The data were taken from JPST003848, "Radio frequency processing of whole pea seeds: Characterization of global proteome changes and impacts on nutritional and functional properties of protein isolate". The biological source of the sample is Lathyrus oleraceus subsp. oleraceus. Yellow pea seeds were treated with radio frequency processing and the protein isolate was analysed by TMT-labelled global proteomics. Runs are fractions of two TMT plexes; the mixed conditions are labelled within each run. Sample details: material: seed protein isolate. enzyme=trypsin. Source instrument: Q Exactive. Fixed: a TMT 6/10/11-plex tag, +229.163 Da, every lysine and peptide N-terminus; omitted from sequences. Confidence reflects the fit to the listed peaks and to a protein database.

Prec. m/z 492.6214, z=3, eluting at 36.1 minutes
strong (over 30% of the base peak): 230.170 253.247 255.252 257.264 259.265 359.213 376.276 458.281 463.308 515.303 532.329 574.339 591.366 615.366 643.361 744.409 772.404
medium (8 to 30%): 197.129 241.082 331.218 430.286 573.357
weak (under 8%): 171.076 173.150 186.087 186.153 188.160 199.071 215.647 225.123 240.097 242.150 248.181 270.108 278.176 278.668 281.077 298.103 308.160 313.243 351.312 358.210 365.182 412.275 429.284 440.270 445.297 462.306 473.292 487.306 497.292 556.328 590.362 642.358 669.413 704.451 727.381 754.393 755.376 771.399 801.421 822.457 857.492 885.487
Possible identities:
1. EVGQEIQSK, almost certain, 99%
Chemical formula: C58[13C]8H112N14[15N]2O21
Monoisotopic mass: 1474.8397 Da
Precursor mass error: +1.8 ppm
Intensity explained: 72%
From protein: Oleosin (KIW84_035287, A0A9D4Y0S6)
Protein positions: 181-189
Fragment matches:
- 186.09: internal GQ
- 230.17: tag ion
- 242.15: internal IQ
- 331.22: a1
- 359.21: b1
- 376.28: y1
- 430.29: a2
- 440.27: b2-H2O
- 445.30: y2-H2O
- 458.28: b2
- 463.31: y2
- 487.31: a3
- 497.29: b3-H2O
- 515.30: b3
- 573.36: y3-H2O
- 574.34: y3-NH3
- 591.37: y3
- 615.37: a4
- 643.36: b4
- 704.45: y4
- 744.41: a5
- 754.39: b5-H2O
- 755.38: b5-NH3
- 772.40: b5
- 857.49: a6
- 885.49: b6